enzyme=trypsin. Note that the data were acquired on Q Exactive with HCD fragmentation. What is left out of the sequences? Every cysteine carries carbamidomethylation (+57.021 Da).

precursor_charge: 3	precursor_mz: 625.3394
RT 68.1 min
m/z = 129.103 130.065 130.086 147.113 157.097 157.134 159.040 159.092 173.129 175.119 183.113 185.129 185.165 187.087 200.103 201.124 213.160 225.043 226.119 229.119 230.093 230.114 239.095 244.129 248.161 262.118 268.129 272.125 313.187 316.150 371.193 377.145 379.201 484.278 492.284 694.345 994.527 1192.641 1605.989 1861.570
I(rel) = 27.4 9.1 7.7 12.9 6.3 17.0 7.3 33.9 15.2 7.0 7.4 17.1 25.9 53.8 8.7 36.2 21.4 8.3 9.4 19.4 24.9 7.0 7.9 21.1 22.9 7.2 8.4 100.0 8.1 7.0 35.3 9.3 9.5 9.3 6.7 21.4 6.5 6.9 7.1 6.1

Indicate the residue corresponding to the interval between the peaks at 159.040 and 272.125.
A residue mass of 113.084, that of leucine or isoleucine (L/I), matches the observed gap of 113.085.

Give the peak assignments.
y1-H2O	129.103
y1-NH3	130.086
y1	147.113
b1	159.040
a2	244.129
y2	248.161
b2	272.125
int. LAQ	313.187
int. SDI	316.150
b3	371.193
y3	379.201
b4	484.278
y4	492.284
y6	694.345

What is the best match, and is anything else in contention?
(carb)-DLVLAQPTSLVSDIMTK (0.90)

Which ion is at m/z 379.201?
The peak at m/z 379.201 is y3: the last 3 residues (MTK), charge 1+.

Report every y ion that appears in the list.
y1, y2, y3, y4 and y6.

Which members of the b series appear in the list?
b1, b2, b3 and b4.

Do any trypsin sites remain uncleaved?
No.